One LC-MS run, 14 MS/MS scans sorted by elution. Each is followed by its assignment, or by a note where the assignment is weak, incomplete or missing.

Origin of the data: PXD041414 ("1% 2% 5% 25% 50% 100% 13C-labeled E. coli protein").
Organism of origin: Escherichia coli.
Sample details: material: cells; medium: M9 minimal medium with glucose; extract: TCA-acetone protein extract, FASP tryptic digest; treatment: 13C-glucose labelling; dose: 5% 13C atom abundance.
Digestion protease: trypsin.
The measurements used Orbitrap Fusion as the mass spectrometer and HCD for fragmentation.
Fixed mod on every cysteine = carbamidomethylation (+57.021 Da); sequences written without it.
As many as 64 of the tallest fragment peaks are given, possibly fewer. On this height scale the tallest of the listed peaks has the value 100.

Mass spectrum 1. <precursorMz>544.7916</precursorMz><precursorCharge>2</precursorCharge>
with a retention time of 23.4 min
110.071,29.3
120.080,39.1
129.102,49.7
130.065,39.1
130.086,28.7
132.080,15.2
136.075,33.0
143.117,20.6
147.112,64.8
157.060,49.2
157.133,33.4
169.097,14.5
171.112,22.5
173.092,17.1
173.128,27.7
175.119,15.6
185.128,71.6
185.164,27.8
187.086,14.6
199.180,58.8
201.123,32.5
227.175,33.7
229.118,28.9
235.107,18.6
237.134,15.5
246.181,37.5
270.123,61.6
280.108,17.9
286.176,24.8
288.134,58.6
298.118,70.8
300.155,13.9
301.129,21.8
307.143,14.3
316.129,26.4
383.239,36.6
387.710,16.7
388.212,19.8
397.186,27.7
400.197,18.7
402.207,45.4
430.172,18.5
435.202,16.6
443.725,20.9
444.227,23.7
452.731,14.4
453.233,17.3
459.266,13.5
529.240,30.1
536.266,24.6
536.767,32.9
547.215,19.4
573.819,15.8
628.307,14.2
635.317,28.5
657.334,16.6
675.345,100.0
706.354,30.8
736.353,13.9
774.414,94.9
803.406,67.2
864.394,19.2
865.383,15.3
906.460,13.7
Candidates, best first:
- LATPASIAGCK	0.99
Theoretical neutral mass: 1087.5696 Da | Matched intensity: 27% | Measured neutral mass: 1087.569 Da
Identified fragments: y1-H2O = 129.102, y1-NH3 = 130.086, y1 = 147.112, a2 = 157.133, b2 = 185.128, b3 = 286.176, y2 = 307.143, y8 2+ = 402.207, y4 = 435.202, y9-H2O 2+ = 443.725, y9-H2O 2+ isotope = 444.227, y9 2+ = 452.731, y6 = 635.317, y7 = 706.354, y8 = 803.406

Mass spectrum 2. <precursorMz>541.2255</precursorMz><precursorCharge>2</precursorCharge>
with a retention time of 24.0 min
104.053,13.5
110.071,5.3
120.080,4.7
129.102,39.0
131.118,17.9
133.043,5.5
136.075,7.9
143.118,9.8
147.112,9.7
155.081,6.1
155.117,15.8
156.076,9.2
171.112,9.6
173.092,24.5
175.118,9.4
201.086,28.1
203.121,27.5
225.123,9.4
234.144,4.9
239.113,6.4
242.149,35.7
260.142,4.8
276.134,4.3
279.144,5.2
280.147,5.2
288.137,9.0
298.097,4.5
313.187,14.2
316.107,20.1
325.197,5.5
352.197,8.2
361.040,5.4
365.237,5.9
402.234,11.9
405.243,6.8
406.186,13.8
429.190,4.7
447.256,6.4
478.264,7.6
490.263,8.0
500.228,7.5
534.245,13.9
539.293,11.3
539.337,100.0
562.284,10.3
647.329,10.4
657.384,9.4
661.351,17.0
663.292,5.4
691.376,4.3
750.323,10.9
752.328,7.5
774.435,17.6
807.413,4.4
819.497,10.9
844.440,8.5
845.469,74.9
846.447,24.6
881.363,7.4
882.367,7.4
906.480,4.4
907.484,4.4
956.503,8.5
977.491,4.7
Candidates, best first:
- AEMSYAICH	0.98
Theoretical neutral mass: 1080.4369 Da | Matched intensity: 19% | Measured neutral mass: 1080.436 Da
Identified fragments: M immonium = 104.053, H immonium = 110.071, C(cam) immonium = 133.043, Y immonium = 136.075, y1 = 156.076, a2 = 173.092, b2 = 201.086, y2-H2O = 298.097, y2 = 316.107, y3 = 429.190, y4 = 500.228, y5 = 663.292, y6 = 750.323, y7 = 881.363, y7 isotope = 882.367

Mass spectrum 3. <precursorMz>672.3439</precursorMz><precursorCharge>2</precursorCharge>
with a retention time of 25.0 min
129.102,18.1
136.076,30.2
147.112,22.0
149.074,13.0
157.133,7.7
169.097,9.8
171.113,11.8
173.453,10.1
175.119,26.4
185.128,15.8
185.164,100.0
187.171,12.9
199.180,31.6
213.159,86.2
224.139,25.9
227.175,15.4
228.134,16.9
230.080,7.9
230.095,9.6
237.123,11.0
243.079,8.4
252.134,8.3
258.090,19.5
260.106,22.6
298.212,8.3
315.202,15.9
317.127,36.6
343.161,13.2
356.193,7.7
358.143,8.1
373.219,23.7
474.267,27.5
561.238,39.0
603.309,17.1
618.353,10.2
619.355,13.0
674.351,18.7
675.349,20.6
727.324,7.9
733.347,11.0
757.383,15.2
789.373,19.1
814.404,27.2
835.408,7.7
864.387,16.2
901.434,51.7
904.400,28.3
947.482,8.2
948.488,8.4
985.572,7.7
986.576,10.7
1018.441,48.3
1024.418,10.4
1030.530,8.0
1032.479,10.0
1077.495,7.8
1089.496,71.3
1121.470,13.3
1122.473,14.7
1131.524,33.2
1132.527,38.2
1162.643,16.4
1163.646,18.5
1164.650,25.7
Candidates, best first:
- VLLNDDAETPTR	0.99
Theoretical neutral mass: 1342.6729 Da | Matched intensity: 37% | Measured neutral mass: 1342.673 Da
Identified fragments: y1 = 175.119, a2 = 185.164, b2 = 213.159, internal LND = 343.161, y3-NH3 = 356.193, y3 = 373.219, y4 = 474.267, y5 = 603.309, y6 = 674.351, y7 = 789.373, y8 = 904.400, y9 = 1018.441, y10 = 1131.524, y10 isotope = 1132.527

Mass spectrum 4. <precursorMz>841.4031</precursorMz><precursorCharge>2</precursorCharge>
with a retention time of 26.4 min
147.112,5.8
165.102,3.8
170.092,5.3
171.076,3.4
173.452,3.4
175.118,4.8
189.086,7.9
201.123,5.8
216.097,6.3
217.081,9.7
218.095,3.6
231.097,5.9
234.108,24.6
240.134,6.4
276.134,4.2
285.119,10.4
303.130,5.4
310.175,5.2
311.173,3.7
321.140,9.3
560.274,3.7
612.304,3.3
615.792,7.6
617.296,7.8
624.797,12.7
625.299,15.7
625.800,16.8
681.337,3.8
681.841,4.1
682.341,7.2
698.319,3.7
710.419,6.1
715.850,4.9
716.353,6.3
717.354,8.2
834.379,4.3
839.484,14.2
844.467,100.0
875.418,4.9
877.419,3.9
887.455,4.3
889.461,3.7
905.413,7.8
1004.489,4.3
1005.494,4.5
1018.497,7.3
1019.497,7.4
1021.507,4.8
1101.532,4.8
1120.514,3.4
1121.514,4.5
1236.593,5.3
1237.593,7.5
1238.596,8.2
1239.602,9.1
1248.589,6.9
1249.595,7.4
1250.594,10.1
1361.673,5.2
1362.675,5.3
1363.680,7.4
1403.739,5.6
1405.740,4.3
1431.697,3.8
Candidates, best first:
- ISEETHHALTELSTN	0.99
Theoretical neutral mass: 1680.7955 Da | Matched intensity: 42% | Measured neutral mass: 1680.792 Da
Identified fragments: b2 = 201.123, y2-H2O = 216.097, y2-NH3 = 217.081, y2 = 234.108, y3-H2O = 303.130, y3 = 321.140, b10 2+ = 560.274, y11 2+ = 612.304, b11-H2O 2+ = 615.792, b11 2+ = 624.797, b11 2+ isotope = 625.299, b11 2+ 2nd isotope = 625.800, b12 2+ = 681.337, b12 2+ isotope = 681.841, b13-H2O 2+ = 715.850, b13-H2O 2+ isotope = 716.353, b7 = 834.379, a8 = 877.419, b8 = 905.413, b9 = 1018.497, b9 isotope = 1019.497, b10-H2O = 1101.532, b11 = 1248.589, b11 isotope = 1249.595, b11 2nd isotope = 1250.594, b12 = 1361.673, b12 isotope = 1362.675, b12 2nd isotope = 1363.680

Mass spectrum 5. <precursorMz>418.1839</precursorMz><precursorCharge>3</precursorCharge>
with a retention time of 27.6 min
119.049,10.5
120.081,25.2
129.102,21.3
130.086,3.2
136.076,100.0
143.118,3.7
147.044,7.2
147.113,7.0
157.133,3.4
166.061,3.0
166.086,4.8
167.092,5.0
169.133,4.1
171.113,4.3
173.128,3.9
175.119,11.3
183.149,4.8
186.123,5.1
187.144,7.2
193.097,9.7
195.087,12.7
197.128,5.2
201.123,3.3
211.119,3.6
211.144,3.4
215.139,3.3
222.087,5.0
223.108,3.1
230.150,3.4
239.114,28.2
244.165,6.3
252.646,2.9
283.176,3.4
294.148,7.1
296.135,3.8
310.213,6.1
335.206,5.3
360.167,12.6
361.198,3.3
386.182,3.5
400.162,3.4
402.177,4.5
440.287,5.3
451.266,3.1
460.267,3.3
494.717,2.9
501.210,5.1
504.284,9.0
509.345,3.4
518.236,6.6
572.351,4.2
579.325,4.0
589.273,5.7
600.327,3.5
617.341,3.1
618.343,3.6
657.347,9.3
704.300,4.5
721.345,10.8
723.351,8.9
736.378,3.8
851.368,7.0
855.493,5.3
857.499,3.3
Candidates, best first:
- YTHFDAGTHGF	0.98
Theoretical neutral mass: 1251.5309 Da | Matched intensity: 39% | Measured neutral mass: 1251.530 Da
Identified fragments: F immonium = 120.081, Y immonium = 136.076, y1 = 166.086, y2 = 223.108, internal GTH = 296.135, y3 = 360.167, internal THF = 386.182, internal HFD = 400.162, b3 = 402.177, y9 2+ = 494.717, internal THFD = 501.210, y5 = 518.236, y6 = 589.273, y7 = 704.300, y8 = 851.368

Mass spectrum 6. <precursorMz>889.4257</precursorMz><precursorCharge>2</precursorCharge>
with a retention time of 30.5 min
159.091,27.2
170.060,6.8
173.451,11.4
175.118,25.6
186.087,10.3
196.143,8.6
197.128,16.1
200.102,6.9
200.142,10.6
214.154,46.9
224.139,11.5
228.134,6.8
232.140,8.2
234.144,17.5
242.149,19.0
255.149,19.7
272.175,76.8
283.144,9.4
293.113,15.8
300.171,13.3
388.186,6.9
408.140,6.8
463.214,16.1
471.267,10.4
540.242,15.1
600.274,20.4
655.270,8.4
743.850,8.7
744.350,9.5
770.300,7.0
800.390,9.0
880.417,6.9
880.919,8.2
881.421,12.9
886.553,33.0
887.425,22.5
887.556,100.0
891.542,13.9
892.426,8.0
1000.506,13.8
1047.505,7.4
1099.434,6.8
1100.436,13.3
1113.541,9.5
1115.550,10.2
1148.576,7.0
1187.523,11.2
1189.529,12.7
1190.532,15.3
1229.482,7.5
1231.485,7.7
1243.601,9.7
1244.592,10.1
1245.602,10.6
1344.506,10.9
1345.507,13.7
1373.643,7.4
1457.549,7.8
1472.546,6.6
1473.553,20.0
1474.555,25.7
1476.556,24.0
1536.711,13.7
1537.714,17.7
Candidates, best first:
- QIYEDQLSSLHNDSK isolated at M+1	0.99
Theoretical neutral mass: 1775.8326 Da | Matched intensity: 23% | Measured neutral mass: 1776.837 Da (M+1 peak)
Identified fragments: a2 = 214.154, b2-H2O = 224.139, y2 = 234.144, b2 = 242.149, b3-NH3 = 388.186, internal YED = 408.140, y4 = 463.214, y5 = 600.274, y7 = 800.390, precursor-NH3 2+ = 880.417, precursor-NH3 2+ isotope = 880.919, precursor-NH3 2+ 2nd isotope = 881.421, y8 = 887.425, y9 = 1000.506, y11 = 1243.601

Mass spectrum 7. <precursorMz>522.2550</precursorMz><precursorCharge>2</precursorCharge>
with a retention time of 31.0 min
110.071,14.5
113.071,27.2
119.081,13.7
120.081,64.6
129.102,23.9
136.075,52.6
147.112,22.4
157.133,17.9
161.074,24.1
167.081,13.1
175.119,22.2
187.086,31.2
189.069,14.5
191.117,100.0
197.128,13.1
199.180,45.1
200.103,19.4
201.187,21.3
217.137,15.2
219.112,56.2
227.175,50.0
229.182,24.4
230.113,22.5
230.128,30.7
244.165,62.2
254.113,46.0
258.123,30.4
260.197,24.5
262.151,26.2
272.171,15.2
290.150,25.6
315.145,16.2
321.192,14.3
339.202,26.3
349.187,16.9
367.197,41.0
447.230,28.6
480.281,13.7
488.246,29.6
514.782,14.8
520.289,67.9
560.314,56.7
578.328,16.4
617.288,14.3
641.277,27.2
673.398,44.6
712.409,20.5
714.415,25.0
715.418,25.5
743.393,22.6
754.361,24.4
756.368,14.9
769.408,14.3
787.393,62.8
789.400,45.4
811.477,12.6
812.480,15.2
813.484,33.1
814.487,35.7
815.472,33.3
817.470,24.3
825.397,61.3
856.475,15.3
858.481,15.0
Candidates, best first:
- AFALYDSEK	0.60
Measured neutral mass: 1042.495 Da
Identified fragments: F immonium = 120.081, y1-H2O = 129.102, Y immonium = 136.075, y1 = 147.112, a2 = 191.117, b2 = 219.112, b3 = 290.150, y5 = 641.277, y6 = 754.361, y7 = 825.397

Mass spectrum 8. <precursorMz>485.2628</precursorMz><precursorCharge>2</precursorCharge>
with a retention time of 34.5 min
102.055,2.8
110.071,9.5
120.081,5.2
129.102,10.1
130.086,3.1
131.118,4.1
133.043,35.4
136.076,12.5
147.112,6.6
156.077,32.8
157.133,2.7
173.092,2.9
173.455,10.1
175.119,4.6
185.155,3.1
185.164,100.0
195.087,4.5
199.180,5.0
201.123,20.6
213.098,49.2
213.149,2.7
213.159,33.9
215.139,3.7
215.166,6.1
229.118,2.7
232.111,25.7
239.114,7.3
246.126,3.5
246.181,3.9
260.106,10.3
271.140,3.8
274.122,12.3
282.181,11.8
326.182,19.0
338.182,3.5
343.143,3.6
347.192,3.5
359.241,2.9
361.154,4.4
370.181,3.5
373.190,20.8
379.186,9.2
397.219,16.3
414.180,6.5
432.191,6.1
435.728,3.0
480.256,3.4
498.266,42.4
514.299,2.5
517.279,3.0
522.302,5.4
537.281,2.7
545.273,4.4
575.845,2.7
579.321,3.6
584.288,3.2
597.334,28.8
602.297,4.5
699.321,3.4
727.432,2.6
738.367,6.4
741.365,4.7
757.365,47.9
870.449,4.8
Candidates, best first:
- VLCVTALGH	0.99
Theoretical neutral mass: 968.5113 Da | Matched intensity: 76% | Measured neutral mass: 968.511 Da
Identified fragments: H immonium = 110.071, C(cam) immonium = 133.043, y1 = 156.077, internal TA = 173.092, a2 = 185.164, y2-H2O = 195.087, internal VT = 201.123, y2 = 213.098, b2 = 213.159, internal CV-CO = 232.111, internal LC-CO = 246.126, internal CV = 260.106, internal LC = 274.122, y3 = 326.182, internal CVT-H2O = 343.143, internal CVT = 361.154, y7-H2O 2+ = 370.181, b3 = 373.190, y7 2+ = 379.186, y4 = 397.219, internal CVTA = 432.191, y8 2+ = 435.728, y5-H2O = 480.256, y5 = 498.266, y6-H2O = 579.321, y6 = 597.334, y7 = 757.365, y8 = 870.449

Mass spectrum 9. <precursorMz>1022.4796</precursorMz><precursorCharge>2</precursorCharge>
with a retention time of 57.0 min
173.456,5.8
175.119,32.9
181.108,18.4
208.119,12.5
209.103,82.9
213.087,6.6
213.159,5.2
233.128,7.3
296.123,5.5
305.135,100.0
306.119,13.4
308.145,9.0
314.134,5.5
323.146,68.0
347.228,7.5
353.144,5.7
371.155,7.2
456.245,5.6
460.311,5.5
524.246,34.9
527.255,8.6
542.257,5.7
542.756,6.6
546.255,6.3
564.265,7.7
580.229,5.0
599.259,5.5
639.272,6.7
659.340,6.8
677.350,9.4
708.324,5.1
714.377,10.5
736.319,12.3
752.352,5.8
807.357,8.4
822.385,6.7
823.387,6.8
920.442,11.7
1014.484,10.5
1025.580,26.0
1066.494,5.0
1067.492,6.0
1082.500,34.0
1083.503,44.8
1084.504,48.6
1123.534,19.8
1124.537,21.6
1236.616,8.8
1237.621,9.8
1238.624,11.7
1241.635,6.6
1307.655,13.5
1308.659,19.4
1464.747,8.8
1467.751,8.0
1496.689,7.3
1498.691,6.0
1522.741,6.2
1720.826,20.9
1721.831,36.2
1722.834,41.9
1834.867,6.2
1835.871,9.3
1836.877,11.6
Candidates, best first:
- HANPCGVAIGN[+0.9840]SILDAYDR	0.70
- HANPCGVAIGNSILDAYDR isolated at M+1	0.10
Deamidation and a 13C precursor both add about 1 Da.
Measured neutral mass: 2042.945 Da
Identified fragments, taking the likeliest candidate: y1 = 175.119, a2 = 181.108, b2 = 209.103, b3-H2O = 305.135, b3-NH3 = 306.119, b3 = 323.146, y4 = 524.246, b5 = 580.229, y5 = 639.272, a7 = 708.324, b7 = 736.319, y6 = 752.352, b8 = 807.357, b9 = 920.442, y9 = 1067.492, y10 = 1124.537, y11 = 1237.621, y11 isotope = 1238.624, y12 = 1308.659, y14 = 1464.747, y16 = 1721.831, y16 isotope = 1722.834, y17 = 1835.871, y17 isotope = 1836.877

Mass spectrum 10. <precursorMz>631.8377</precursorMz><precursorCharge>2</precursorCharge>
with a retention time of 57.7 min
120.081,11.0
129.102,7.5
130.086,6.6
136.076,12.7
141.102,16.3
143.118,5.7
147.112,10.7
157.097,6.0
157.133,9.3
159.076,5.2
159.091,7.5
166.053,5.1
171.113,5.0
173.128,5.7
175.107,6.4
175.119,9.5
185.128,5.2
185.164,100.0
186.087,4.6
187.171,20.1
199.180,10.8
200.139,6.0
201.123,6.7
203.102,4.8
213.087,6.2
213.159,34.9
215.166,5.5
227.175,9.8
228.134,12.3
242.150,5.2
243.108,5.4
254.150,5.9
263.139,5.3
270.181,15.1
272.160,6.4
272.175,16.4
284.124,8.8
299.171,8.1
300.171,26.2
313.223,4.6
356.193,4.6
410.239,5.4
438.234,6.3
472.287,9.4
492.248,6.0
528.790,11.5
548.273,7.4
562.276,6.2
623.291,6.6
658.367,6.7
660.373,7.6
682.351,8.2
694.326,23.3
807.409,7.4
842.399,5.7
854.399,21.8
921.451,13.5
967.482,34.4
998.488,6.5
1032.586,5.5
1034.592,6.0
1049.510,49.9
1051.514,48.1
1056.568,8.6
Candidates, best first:
- LVGANIAMDMVK isolated at M+1	0.99
Theoretical neutral mass: 1260.6570 Da | Matched intensity: 41% | Measured neutral mass: 1261.661 Da (M+1 peak)
Identified fragments: y1-H2O = 129.102, y1-NH3 = 130.086, y1 = 147.112, a2 = 185.164, b2 = 213.159, internal VGA = 228.134, internal GAN = 243.108, b3 = 270.181, internal ANI = 299.171, internal GANI = 356.193, b5-NH3 = 438.234, y4 = 492.248, y5 = 623.291, y6 = 694.326, y7 = 807.409, y8 = 921.451, y10 = 1049.510

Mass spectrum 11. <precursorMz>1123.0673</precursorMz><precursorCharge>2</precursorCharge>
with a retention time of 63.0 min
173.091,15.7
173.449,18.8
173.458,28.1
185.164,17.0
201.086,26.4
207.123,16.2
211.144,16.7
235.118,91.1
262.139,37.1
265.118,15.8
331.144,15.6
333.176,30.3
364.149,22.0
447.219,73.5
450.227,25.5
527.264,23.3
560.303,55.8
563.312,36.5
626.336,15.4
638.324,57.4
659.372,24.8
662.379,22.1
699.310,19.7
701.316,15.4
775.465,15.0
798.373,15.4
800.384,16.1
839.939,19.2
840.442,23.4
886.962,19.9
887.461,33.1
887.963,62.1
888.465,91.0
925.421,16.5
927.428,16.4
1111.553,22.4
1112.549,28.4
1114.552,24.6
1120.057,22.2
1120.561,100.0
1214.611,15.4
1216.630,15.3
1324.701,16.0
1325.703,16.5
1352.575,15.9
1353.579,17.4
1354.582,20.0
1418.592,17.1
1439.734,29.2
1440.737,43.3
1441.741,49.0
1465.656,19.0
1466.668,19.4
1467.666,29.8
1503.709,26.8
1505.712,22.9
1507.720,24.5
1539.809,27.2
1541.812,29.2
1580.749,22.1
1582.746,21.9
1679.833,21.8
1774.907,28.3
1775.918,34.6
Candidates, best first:
- IPVCGLVSSYNATELPPGPDR isolated at M+3	0.60
Measured neutral mass: 2244.120 Da (M+3 peak)
Identified fragments: b2 = 211.144, b5 = 527.264, y6 = 638.324, precursor-H2O 2+ = 1112.549, y14 = 1503.709

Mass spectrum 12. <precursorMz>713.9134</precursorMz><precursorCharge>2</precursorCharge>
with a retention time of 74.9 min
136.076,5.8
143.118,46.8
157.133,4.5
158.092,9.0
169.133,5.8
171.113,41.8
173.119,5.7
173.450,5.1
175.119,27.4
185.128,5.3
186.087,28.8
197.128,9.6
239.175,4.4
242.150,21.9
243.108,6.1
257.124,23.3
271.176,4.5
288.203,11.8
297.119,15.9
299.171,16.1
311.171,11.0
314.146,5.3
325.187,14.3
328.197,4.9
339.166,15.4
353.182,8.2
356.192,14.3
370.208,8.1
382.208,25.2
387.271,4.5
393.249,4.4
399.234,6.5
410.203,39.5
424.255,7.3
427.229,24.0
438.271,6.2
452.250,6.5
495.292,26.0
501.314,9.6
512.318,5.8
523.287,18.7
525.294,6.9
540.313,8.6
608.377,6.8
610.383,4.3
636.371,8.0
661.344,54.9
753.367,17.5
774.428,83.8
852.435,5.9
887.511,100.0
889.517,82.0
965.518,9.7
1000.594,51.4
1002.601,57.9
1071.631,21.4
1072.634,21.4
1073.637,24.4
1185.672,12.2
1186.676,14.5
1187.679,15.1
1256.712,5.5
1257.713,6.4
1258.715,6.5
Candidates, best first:
- GLANALLICNVIR	0.99
Theoretical neutral mass: 1425.8126 Da | Matched intensity: 69% | Measured neutral mass: 1425.812 Da
Identified fragments: a2 = 143.118, internal LA-CO = 157.133, y1-NH3 = 158.092, b2 = 171.113, y1 = 175.119, internal LA = 185.128, internal AN = 186.087, b3 = 242.150, internal ANA = 257.124, y2-NH3 = 271.176, y2 = 288.203, internal LAN = 299.171, a4 = 328.197, b4-NH3 = 339.166, b4 = 356.192, internal LANA = 370.208, y3 = 387.271, a5 = 399.234, b5-NH3 = 410.203, b5 = 427.229, y4 = 501.314, a6 = 512.318, b6-NH3 = 523.287, b6 = 540.313, b7-NH3 = 636.371, y5 = 661.344, y6 = 774.428, y7 = 887.511, y8 = 1000.594, y9 = 1071.631, y9 isotope = 1072.634, y9 2nd isotope = 1073.637, y10 = 1185.672, y10 isotope = 1186.676, y10 2nd isotope = 1187.679, y11 = 1256.712, y11 isotope = 1257.713, y11 2nd isotope = 1258.715

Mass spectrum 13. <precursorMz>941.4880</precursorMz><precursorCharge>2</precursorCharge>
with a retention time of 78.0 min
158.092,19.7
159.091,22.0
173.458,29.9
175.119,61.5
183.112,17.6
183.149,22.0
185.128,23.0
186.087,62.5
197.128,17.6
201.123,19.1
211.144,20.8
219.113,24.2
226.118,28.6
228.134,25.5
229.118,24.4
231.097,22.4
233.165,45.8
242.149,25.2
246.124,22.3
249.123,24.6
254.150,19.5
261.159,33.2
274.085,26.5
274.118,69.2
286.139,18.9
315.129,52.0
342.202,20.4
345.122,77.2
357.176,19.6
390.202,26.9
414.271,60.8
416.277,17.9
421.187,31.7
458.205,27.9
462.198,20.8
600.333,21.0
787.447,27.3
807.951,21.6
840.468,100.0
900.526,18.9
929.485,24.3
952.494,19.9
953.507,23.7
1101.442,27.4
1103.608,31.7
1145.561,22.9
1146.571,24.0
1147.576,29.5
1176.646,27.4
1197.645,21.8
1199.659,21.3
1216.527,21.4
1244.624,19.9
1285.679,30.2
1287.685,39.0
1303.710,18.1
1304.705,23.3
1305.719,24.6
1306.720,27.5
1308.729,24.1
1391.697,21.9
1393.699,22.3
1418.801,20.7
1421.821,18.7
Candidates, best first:
- FIEVFVDTPLAICEAR isolated at M+2	0.85
Theoretical neutral mass: 1878.9550 Da | Matched intensity: 18% | Measured neutral mass: 1880.961 Da (M+2 peak)
Identified fragments: y1-NH3 = 158.092, y1 = 175.119, a2 = 233.165, b2 = 261.159, b3 = 390.202, y8 = 929.485, y10 = 1145.561, y10 isotope = 1146.571, y10 2nd isotope = 1147.576, y11 = 1244.624, y12 = 1391.697

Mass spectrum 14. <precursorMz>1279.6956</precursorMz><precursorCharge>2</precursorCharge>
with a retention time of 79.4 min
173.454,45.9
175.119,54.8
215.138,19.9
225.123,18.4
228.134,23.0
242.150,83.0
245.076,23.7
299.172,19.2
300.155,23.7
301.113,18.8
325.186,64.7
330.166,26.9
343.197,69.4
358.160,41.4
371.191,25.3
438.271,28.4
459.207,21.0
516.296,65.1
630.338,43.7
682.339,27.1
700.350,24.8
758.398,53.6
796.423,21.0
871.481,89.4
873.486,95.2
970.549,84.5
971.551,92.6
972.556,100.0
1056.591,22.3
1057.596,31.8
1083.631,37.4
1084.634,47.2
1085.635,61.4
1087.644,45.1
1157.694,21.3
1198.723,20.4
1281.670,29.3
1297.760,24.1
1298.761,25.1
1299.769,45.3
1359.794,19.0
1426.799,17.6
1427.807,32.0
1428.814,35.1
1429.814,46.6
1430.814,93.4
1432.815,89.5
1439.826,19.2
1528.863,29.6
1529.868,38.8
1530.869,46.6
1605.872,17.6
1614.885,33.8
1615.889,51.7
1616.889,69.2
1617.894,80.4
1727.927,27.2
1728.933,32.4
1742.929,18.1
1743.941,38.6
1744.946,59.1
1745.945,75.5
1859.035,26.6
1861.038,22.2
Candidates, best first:
- IQTIDEIQSTETLIVLQNPIMR isolated at M+3	0.99
Theoretical neutral mass: 2554.3676 Da | Matched intensity: 66% | Measured neutral mass: 2557.377 Da (M+3 peak)
Identified fragments: y1 = 175.119, b2-NH3 = 225.123, b2 = 242.150, b3-H2O = 325.186, internal TID = 330.166, b3 = 343.197, internal IDE = 358.160, internal EIQ = 371.191, b4-H2O = 438.271, internal TIDE = 459.207, y4 = 516.296, y5 = 630.338, b6-H2O = 682.339, b6 = 700.350, y6 = 758.398, y7 = 871.481, y8 = 970.549, y8 isotope = 971.551, y8 2nd isotope = 972.556, y9 = 1083.631, y9 isotope = 1084.634, y9 2nd isotope = 1085.635, y11 = 1297.760, y11 isotope = 1298.761, y11 2nd isotope = 1299.769, y12 = 1426.799, y12 isotope = 1427.807, y12 2nd isotope = 1428.814, y12 3rd isotope = 1429.814, y14 = 1614.885, y14 isotope = 1615.889, y14 2nd isotope = 1616.889, y14 3rd isotope = 1617.894, y15 = 1742.929, y15 isotope = 1743.941, y15 2nd isotope = 1744.946, y15 3rd isotope = 1745.945